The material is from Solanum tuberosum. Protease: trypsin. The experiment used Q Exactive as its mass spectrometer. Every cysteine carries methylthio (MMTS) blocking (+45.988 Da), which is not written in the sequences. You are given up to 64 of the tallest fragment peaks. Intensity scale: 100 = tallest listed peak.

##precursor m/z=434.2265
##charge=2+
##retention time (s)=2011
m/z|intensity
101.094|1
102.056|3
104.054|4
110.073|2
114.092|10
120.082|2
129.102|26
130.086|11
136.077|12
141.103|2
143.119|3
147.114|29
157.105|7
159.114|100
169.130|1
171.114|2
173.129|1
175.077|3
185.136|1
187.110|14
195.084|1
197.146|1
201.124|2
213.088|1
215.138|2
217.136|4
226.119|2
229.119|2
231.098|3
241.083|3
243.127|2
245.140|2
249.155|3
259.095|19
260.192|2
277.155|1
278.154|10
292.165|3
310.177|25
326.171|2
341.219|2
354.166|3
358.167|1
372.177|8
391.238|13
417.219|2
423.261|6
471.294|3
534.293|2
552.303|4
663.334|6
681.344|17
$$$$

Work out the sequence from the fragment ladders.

With a charge of 2+, the precursor at m/z 434.2265 amounts to 866.438 Da as a neutral molecule.

y ladder, read from the C-terminal end, beginning with water plus a proton (19.018):
y1 147.114: +128.096 = K
y2 310.177: +163.063 = Y
y3 423.261: +113.084 = L/I
y4 552.303: +129.042 = E
y5 681.344: +129.041 = E
Step from the final y ion to the whole peptide (MH+): 186.10 = perhaps S + V (order unknown)

Combined: [gap 186.10]EELYK. These steps give only the mass of each gap. Each L may be isoleucine.

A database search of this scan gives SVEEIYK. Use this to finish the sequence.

186.10 = SV (calculated 186.100)
Its calculated mass is 866.439 Da, and the precursor gives 866.438.

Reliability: confident, 98%
Identified fragments: y1 147.11 | y2 310.18 | y3 423.26 | y4 552.30 | y5 681.34 | b2 187.11 | y1-H2O 129.10 | y1-NH3 130.09 | y2-H2O 292.17 | y4-H2O 534.29 | y5-H2O 663.33 | a2 159.11 | internal VE-CO 201.12 | internal VE 229.12 | internal EE-CO 231.10 | internal EE-H2O 241.08 | internal EE 259.10 | internal IY 277.16 | internal EEI-H2O 354.17 | internal EEI 372.18 | immonium E 102.06 | immonium Y 136.08